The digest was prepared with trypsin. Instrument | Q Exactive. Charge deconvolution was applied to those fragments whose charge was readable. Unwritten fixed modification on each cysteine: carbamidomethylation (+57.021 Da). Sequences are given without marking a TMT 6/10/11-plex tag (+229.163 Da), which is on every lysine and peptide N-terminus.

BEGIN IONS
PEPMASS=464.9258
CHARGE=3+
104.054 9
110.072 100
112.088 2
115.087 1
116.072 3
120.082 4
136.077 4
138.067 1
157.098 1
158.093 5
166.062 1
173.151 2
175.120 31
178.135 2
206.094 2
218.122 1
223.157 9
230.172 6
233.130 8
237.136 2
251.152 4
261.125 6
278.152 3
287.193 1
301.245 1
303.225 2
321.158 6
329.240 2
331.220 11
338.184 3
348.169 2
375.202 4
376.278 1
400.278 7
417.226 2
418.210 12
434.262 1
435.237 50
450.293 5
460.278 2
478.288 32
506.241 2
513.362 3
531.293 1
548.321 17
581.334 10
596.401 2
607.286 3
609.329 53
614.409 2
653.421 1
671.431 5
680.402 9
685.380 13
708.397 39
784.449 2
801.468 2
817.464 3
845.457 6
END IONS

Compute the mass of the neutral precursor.
Mass (neutral) 1391.756 Da, computed as (m/z − 1.00728) × 3.

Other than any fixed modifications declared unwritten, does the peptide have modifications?
No, there is none to report.

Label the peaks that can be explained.
m/z 175.12: y1 +R
m/z 338.18: y2 +Y
m/z 435.24: y3 +P
m/z 218.12: y3(2+)
m/z 548.32: y4 +I
m/z 685.38: y5 +H
m/z 784.45: y6 +V
m/z 331.22: b1 +T
m/z 478.29: b2 +F
m/z 609.33: b3 +M
m/z 708.40: b4 +V
m/z 845.46: b5 +H
m/z 158.09: y1-NH3
m/z 321.16: y2-NH3
m/z 417.23: y3-H2O
m/z 418.21: y3-NH3
m/z 531.29: y4-NH3
m/z 460.28: b2-H2O
m/z 303.23: a1
m/z 450.29: a2
m/z 581.33: a3
m/z 680.40: a4
m/z 817.46: a5
m/z 223.16: int HI-CO
m/z 233.13: int PY-CO
m/z 237.14: int VH
m/z 251.15: int HI
m/z 261.13: int PY
m/z 104.05: immonium M
m/z 110.07: immonium H
m/z 112.09: immonium R-NH3
m/z 120.08: immonium F
m/z 136.08: immonium Y
m/z 230.17: whole tag

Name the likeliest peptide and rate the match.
{"TFMVHIPYR": 0.99}

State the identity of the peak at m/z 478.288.
Ion b2 is the peak at m/z 478.288: the first 2 residues (TF), charge 1+.

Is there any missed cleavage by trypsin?
The peptide contains none.